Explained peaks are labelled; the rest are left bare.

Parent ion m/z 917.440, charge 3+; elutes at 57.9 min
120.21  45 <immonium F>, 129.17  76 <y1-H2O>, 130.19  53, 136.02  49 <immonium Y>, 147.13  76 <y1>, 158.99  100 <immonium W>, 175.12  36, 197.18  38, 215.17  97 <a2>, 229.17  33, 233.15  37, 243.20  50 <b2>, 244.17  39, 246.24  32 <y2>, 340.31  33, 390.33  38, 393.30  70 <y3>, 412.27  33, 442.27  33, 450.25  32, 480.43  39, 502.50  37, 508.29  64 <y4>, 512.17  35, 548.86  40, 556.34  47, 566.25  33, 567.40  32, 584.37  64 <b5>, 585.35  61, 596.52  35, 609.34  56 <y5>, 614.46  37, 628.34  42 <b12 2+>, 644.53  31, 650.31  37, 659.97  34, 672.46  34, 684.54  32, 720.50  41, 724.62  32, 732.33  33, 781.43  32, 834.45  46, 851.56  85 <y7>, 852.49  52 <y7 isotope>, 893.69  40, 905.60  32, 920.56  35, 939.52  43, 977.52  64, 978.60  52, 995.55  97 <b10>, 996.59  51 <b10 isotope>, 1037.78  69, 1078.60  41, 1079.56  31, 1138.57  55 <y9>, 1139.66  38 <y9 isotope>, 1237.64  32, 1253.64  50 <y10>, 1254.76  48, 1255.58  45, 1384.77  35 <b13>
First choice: EIGFHPVGTGPYELDTWNQTDFVK
Est. probability: 99%
Other contenders: none in contention
Mods: none
Formula: C127H180N30O39
Bond coverage: 13 of 23
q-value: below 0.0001
From protein: Glutathione-binding protein GsiB (gsiB, Q8X6V9)
Position in protein: 177-200
Measured neutral mass: 2749.298 Da

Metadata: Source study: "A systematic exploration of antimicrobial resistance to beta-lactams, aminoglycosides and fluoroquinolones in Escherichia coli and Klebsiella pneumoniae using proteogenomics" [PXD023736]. The biological material was derived from Escherichia coli. Conditions of this sample: material: cell pellet; medium: Mueller-Hinton II broth; time: overnight culture. The protein sample was treated with trypsin for digestion. The spectra come from Orbitrap Fusion Lumos, and fragmentation was by HCD. The fragment scans are low resolution (about ±0.5 m/z).